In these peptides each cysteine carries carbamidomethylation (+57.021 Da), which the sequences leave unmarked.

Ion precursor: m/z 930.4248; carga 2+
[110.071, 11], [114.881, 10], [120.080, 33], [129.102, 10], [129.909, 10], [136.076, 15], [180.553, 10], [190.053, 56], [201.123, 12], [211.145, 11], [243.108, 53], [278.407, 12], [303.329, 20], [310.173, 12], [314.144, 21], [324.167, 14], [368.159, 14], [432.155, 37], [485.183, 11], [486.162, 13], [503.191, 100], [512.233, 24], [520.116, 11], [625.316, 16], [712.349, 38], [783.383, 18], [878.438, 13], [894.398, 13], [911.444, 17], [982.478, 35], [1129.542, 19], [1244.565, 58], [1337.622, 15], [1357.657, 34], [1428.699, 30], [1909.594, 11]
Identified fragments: 310.173: y2 +YK | 512.233: y4 +DS | 625.316: y5 +I | 712.349: y6 +S | 783.383: y7 +A | 911.444: y8 +Q | 982.478: y9 +A | 1129.542: y10 +F | 1244.565: y11 +D | 1357.657: y12 +I | 1428.699: y13 +A | 190.053: b1 +[Acetyl]-M[Oxidation] | 432.155: b3 +NQ | 503.191: b4 +A | 129.102: y1-H2O | 485.183: b4-H2O | 486.162: b4-NH3 | 201.123: SI internal | 243.108: NQ internal | 314.144: NQA internal | 120.080: imm. F | 136.076: imm. Y
Peptide: [Acetyl]-M[Oxidation]NQAIDFAQASIDSYK
Probability: 0.99
Lower-ranked matches: none
Molecular formula: C80H122N20O29S | Monoisotopic mass: 1858.8407 Da | Bond coverage: 12 of 15 | Precursor neutral mass: 1858.835 Da

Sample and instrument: The proteins had been digested by trypsin. These are HCD spectra.